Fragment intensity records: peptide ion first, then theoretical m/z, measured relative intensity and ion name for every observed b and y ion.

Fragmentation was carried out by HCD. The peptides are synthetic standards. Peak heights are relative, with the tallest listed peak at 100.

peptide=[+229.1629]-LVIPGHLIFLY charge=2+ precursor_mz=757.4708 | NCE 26
[295.165 3] y2
[343.254 3] b1
[423.774 51] b6 2+
[442.234 2] y3
[442.323 2] b2
[480.316 88] b7 2+
[536.858 88] b8 2+
[555.318 1] y4
[555.407 11] b3
[610.392 100] b9 2+
[666.934 39] b10 2+
[709.481 5] b5
[846.540 8] b6
[959.624 7] b7
[1072.708 5] b8

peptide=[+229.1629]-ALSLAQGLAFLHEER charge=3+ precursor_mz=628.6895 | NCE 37
[175.119 19] y1
[285.635 26] y4 2+
[301.207 9] b1
[304.162 27] y2
[342.177 11] y5 2+
[414.291 16] b2
[415.711 11] y6 2+
[433.204 19] y3
[451.230 12] y7 2+
[501.323 61] b3
[507.772 3] y8 2+
[536.283 3] y9 2+
[570.263 58] y4
[614.407 100] b4
[683.347 43] y5
[685.445 70] b5
[813.503 18] b6
[830.416 56] y6
[870.525 67] b7
[901.453 71] y7
[983.609 8] b8
[1014.537 12] y8
[1054.646 8] b9
[1071.558 37] y9
[1199.617 7] y10
[1201.714 3] b10
[1270.654 2] y11
[1314.798 1] b11

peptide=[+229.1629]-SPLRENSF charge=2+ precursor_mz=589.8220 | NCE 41
[166.086 29] y1
[253.118 31] y2
[317.202 83] b1
[342.224 24] b4 2+
[406.745 15] b5 2+
[414.255 8] b2
[463.766 15] b6 2+
[507.283 17] b7 2+
[527.339 80] b3
[652.305 12] y5
[765.389 6] y6
[812.483 5] b5
[862.442 100] y7
[926.526 6] b6

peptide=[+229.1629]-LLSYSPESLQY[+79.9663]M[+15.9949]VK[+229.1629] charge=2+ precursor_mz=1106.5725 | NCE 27
[343.254 1] b1
[376.276 2] y1
[456.338 2] b2
[543.370 1] b3
[706.434 1] b4
[793.466 2] b5
[1106.593 100] b8
[1419.679 1] y9

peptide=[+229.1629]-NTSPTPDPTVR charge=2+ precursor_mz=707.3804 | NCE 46
[175.119 36] y1
[274.187 5] y2
[344.213 22] b1
[375.235 2] y3
[445.261 17] b2
[472.288 100] y4
[532.293 20] b3
[684.367 2] y6
[730.393 8] b5
[882.468 1] y8
[942.473 6] b7

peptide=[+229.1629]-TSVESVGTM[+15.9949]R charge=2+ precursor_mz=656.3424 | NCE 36
[175.119 85] y1
[322.154 2] y2
[331.218 67] b1
[418.250 38] b2
[480.223 5] y4
[517.318 45] b3
[579.292 2] y5
[646.361 100] b4
[666.324 20] y6
[733.393 98] b5
[795.367 10] y7
[832.461 73] b6
[889.483 58] b7
[894.435 8] y8
[981.467 15] y9
[990.531 50] b8
[1137.566 10] b9

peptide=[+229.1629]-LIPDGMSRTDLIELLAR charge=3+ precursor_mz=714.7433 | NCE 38
[175.119 93] y1
[246.156 7] y2
[343.254 100] b1
[359.240 6] y3
[456.338 74] b2
[472.324 28] y4
[600.359 4] y10 2+
[601.367 17] y5
[643.875 6] y11 2+
[658.348 26] b10 2+
[668.418 39] b4
[714.890 15] b11 2+
[725.440 23] b5
[737.906 98] y13 2+
[771.432 18] b12 2+
[795.419 5] y14 2+
[827.535 45] y7
[835.953 43] b13 2+
[843.946 27] y15 2+
[856.480 28] b6
[892.495 12] b14 2+
[900.488 12] y16 2+
[942.562 21] y8
[949.037 3] b15 2+
[984.555 10] b16 2+
[1043.609 26] y9

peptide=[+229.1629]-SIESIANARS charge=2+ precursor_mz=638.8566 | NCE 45
[262.151 8] y2
[317.202 51] b1
[333.188 12] y3
[430.286 21] b2
[447.231 7] y4
[518.268 6] y5
[559.329 57] b3
[586.335 5] b9 2+
[631.352 16] y6
[646.361 100] b4
[718.384 20] y7
[759.445 34] b5
[830.482 25] b6
[847.427 8] y8
[944.525 5] b7
[960.511 15] y9

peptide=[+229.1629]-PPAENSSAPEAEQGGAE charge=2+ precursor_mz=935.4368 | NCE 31
[148.060 9] y1
[219.098 6] y2
[333.140 9] y4
[461.199 12] y5
[495.313 3] b3
[590.242 3] y6
[624.355 5] b4
[661.279 3] y7
[738.398 8] b5
[825.430 6] b6
[887.374 26] y9
[912.462 22] b7
[958.411 3] y10
[983.500 100] b8
[1209.595 17] b10
[1280.632 10] b11
[1409.675 10] b12
[1537.733 3] b13